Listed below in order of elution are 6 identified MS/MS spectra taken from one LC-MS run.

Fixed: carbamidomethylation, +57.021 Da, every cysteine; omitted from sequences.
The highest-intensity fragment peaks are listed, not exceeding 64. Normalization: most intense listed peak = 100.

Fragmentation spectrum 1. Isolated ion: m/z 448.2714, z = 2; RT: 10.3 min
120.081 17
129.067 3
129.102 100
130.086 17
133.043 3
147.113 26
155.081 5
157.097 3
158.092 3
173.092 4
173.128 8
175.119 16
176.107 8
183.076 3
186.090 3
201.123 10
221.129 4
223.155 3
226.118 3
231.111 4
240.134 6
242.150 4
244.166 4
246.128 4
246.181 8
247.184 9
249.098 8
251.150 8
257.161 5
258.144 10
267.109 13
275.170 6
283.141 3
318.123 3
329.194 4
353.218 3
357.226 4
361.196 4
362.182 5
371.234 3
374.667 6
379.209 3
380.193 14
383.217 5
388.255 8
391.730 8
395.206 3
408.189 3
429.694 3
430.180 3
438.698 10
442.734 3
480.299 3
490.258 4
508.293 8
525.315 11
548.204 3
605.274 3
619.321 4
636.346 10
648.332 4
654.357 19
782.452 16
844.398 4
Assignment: IKEHLQK
Probability: 98%
Bond coverage: 6 of 6
Fragment annotation: y(1) (147.113), y(2) (275.170), y(3) (388.255), y(4) (525.315), y(5) (654.357), y(6) (782.452), y(6)^2+ (391.730), b(4) (508.293), y(1)-18 (129.102), y(1)-17 (130.086), y(2)-18 (257.161), y(2)-17 (258.144), y(5)-18 (636.346), y(6)-17^2+ (383.217), b(3)-18 (353.218), int EHL-18 (362.182), int HLQ (379.209), int EHL (380.193), int KEH (395.206)

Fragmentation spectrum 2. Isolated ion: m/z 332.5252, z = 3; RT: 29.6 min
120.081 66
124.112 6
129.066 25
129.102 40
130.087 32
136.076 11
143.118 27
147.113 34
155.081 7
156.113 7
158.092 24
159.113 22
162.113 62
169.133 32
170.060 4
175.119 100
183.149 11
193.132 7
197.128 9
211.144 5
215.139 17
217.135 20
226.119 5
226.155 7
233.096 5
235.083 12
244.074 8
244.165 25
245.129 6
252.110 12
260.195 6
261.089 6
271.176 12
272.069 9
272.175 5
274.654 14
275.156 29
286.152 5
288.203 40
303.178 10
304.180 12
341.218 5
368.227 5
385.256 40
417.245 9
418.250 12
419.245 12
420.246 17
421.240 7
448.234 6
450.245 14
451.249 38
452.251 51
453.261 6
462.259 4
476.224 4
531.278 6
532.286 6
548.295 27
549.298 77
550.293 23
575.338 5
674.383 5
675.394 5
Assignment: QAGPASVPLR
Probability: 90%
Bond coverage: 3 of 9
Fragment annotation: y(1) (175.119), y(2) (288.203), y(3) (385.256), y(3)^2+ (193.132), y(1)-17 (158.092), y(2)-17 (271.176), y(3)-17 (368.227)

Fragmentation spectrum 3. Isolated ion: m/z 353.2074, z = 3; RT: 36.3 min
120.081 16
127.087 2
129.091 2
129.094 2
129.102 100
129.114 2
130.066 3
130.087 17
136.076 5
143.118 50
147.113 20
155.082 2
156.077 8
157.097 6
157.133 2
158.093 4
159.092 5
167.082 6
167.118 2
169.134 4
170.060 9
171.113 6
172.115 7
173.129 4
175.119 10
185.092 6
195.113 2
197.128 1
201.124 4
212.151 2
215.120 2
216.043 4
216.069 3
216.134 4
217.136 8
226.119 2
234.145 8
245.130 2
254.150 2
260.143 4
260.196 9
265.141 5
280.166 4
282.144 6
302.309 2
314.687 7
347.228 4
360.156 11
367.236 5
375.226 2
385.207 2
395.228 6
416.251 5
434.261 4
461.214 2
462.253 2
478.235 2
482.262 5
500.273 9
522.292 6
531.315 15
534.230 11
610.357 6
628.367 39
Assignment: GLMKPPSLSK
Probability: 99%
Bond coverage: 7 of 9
Fragment annotation: y(1) (147.113), y(2) (234.145), y(3) (347.228), y(4) (434.261), y(5) (531.315), y(6) (628.367), y(6)^2+ (314.687), b(2) (171.113), y(1)-18 (129.102), y(1)-17 (130.087), y(2)-18 (216.134), y(4)-18 (416.251), y(6)-18 (610.357), a(2) (143.118), int PPS (282.144), int PSLS (385.207), int PPSL (395.228), int PPSLS (482.262)

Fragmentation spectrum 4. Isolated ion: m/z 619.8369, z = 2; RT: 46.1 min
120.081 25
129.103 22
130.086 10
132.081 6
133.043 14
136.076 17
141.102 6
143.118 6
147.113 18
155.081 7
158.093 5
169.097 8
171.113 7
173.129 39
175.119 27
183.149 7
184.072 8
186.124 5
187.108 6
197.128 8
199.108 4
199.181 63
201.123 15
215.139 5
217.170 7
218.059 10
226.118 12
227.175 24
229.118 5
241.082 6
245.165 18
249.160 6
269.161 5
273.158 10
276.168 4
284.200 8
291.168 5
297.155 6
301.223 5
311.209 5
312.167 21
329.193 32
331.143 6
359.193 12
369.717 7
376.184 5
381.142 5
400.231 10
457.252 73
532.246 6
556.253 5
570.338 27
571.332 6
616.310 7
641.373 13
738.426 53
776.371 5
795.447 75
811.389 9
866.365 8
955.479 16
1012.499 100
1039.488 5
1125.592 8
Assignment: LLGCGPALGAPGR
Probability: 99%
Bond coverage: 11 of 12
Fragment annotation: y(1) (175.119), y(3) (329.193), y(4) (400.231), y(5) (457.252), y(6) (570.338), y(7) (641.373), y(8) (738.426), y(8)^2+ (369.717), y(9) (795.447), y(10) (955.479), y(11) (1012.499), y(12) (1125.592), b(2) (227.175), b(3) (284.200), y(1)-17 (158.093), y(3)-17 (312.167), a(2) (199.181), int PA-28 (141.102), int LG-28 (143.118), int GP (155.081), int PA (169.097), int LG (171.113), int GC (218.059), int GPA (226.118), int LGC (331.143), Imm-C(cam) (133.043)

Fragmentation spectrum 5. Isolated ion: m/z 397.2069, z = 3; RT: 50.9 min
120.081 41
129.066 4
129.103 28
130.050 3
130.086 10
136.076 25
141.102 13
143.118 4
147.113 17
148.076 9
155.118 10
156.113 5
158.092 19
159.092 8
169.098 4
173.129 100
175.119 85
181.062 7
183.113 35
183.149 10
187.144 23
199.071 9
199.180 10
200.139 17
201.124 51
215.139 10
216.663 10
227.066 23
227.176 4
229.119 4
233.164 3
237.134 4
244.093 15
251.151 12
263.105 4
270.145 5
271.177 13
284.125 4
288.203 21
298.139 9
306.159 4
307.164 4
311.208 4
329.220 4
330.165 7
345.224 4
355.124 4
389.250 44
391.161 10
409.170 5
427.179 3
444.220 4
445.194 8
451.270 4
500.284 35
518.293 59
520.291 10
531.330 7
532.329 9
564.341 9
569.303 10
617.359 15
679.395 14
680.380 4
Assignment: SLEDQVETLR
Probability: 99%
Bond coverage: 8 of 9
Fragment annotation: y(1) (175.119), y(2) (288.203), y(3) (389.250), y(4) (518.293), y(5) (617.359), b(2) (201.124), b(3) (330.165), b(4) (445.194), y(1)-17 (158.092), y(2)-17 (271.177), y(4)-18 (500.284), b(2)-18 (183.113), b(4)-18 (427.179), a(2) (173.129), int TL-28 (187.144), int TL (215.139), int VE (229.119), int DQ (244.093)

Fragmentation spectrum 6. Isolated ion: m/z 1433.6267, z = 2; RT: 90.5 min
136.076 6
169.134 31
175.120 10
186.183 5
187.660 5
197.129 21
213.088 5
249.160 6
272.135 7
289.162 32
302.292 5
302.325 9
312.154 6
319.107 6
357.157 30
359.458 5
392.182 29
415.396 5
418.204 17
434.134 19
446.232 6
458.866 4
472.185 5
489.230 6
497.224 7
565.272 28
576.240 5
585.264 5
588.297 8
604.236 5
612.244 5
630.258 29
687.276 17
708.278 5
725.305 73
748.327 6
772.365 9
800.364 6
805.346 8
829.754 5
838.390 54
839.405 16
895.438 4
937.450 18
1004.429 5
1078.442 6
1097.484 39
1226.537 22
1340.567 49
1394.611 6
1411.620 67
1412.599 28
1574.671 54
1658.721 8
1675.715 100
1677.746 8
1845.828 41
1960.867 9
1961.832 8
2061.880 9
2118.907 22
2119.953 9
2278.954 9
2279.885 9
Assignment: IYDPVCGTDGITYANECVLCFENR
Probability: 99%
Bond coverage: 21 of 23
Fragment annotation: y(1) (175.120), y(2) (289.162), y(3) (418.204), y(4) (565.272), y(5) (725.305), y(6) (838.390), y(7) (937.450), y(8) (1097.484), y(9) (1226.537), y(10) (1340.567), y(11) (1411.620), y(12) (1574.671), y(13) (1675.715), y(15) (1845.828), y(16) (1960.867), y(17) (2061.880), y(18) (2118.907), y(19) (2278.954), b(3) (392.182), b(4) (489.230), b(5) (588.297), b(6) (748.327), b(7) (805.346), b(10) (1078.442), y(2)-17 (272.135), y(5)-17 (708.278), y(11)-17 (1394.611), y(13)-17 (1658.721), a(2) (249.160), int PV-28 (169.134), int PV (197.129), int DP (213.088), int DPV (312.154), int CGT (319.107), int PVC (357.157), int CGTD (434.134), int DPVC (472.185), int PVCGTD (630.258), Imm-Y (136.076)

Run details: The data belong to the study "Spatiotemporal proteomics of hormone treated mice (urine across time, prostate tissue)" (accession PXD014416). The material is from Mus musculus. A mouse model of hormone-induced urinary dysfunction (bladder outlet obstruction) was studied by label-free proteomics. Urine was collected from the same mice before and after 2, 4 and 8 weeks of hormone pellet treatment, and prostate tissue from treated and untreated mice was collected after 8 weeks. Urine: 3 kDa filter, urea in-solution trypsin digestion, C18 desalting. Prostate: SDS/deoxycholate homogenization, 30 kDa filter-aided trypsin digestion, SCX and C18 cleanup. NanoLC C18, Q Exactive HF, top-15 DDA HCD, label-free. Sample conditions: material: prostate; treatment: untreated; time: 8 weeks. Proteolysis was carried out with trypsin. The peptide ions were fragmented by HCD.